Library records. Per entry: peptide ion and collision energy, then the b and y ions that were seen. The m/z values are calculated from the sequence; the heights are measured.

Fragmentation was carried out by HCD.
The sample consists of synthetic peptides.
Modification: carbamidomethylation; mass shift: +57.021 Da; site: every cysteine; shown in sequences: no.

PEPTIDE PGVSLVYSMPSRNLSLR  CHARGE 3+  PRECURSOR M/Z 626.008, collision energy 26
```
155.081 <260> b_2
175.119 <20> y_1
254.150 <200> b_3
341.182 <70> b_4
454.266 <100> b_5
471.778 <30> y_8²⁺
537.298 <40> y_9²⁺
553.334 <60> b_6
580.814 <120> y_10²⁺
662.346 <519> y_11²⁺
711.880 <579> y_12²⁺
751.395 <20> b_14²⁺
768.422 <330> y_13²⁺
803.430 <40> b_8
811.938 <999> y_14²⁺
861.472 <310> y_15²⁺
889.983 <669> y_16²⁺
```

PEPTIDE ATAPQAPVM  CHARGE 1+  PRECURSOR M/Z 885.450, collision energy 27
```
249.127 <40> y_2
341.182 <20> b_4
346.180 <519> y_3
417.217 <430> y_4
469.241 <220> b_5
540.278 <849> b_6
637.330 <50> b_7
642.328 <999> y_6
713.365 <200> y_7
736.399 <80> b_8
```

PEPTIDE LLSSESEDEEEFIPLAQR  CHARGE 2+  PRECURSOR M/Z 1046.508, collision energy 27
```
175.119 <30> y_1
227.175 <40> b_2
303.178 <50> y_2
314.207 <20> b_3
374.215 <70> y_3
487.299 <20> y_4
530.282 <20> b_5
584.352 <999> y_5
697.436 <110> y_6
844.504 <90> y_7
861.384 <30> b_8
973.547 <70> y_8
990.426 <20> b_9
1102.589 <60> y_9
1119.469 <20> b_10
1231.632 <40> y_10
1248.511 <30> b_11
1346.659 <70> y_11
1395.580 <40> b_12
1475.701 <30> y_12
1508.664 <30> b_13
1562.733 <70> y_13
1691.776 <10> y_14
1865.840 <10> y_16
```

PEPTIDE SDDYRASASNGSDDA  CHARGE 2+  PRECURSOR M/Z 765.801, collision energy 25
```
203.066 <230> b_2
205.082 <480> y_2
318.093 <350> b_3
320.109 <270> y_3
407.141 <170> y_4
464.162 <440> y_5
562.734 <200> b_11²⁺
578.205 <220> y_6
637.258 <350> b_5
663.763 <340> b_13²⁺
664.771 <230> y_13²⁺
665.237 <360> y_7
708.295 <270> b_6
721.277 <709> b_14²⁺
795.327 <669> b_7
866.364 <999> b_8
953.396 <619> b_9
1067.439 <749> b_10
1124.460 <360> b_11
1211.492 <480> b_12
```

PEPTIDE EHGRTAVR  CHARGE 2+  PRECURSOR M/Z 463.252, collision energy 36
```
175.119 <999> y_1
267.109 <280> b_2
330.201 <40> y_6²⁺
345.224 <50> y_3
398.730 <939> y_7²⁺
446.272 <130> y_4
652.316 <130> b_6
659.395 <40> y_6
751.385 <220> b_7
```

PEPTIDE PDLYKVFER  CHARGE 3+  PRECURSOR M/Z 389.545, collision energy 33
```
175.119 <410> y_1
213.087 <579> b_2
226.119 <30> y_3²⁺
304.162 <150> y_2
326.171 <410> b_3
339.700 <70> y_5²⁺
358.703 <10> b_6²⁺
421.232 <80> y_6²⁺
451.230 <999> y_3
477.774 <20> y_7²⁺
489.234 <50> b_4
535.287 <70> y_8²⁺
550.298 <889> y_4
678.393 <450> y_5
841.457 <270> y_6
```

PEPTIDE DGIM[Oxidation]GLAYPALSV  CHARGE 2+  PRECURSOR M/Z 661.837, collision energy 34
```
118.086 <170> y_1
205.118 <999> y_2
286.140 <130> b_3
318.202 <90> y_3
389.239 <10> y_4
433.175 <100> b_4
486.292 <330> y_5
490.197 <60> b_5
603.281 <120> b_6
649.356 <70> y_6
674.318 <250> b_7
837.381 <330> b_8
934.434 <20> b_9
1005.471 <120> b_10
```

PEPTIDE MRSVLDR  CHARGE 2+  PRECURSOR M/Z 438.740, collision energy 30
```
175.119 <999> y_1
290.146 <30> y_2
375.181 <20> b_3
403.230 <40> y_3
474.249 <170> b_4
502.298 <20> y_4
587.333 <190> b_5
589.330 <210> y_5
702.360 <669> b_6
```

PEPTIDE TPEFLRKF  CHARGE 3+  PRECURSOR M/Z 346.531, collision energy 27
```
166.086 <250> y_1
199.108 <370> b_2
294.181 <60> y_2
355.721 <130> y_5²⁺
420.242 <200> y_6²⁺
450.282 <80> y_3
468.769 <999> y_7²⁺
563.366 <260> y_4
710.435 <669> y_5
839.477 <559> y_6
```

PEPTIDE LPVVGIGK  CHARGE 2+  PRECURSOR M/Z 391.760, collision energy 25
```
204.134 <30> y_2
211.144 <70> b_2
310.213 <20> b_3
335.218 <999> y_7²⁺
374.240 <70> y_4
466.302 <20> b_5
473.308 <170> y_5
572.377 <230> y_6
669.429 <310> y_7
```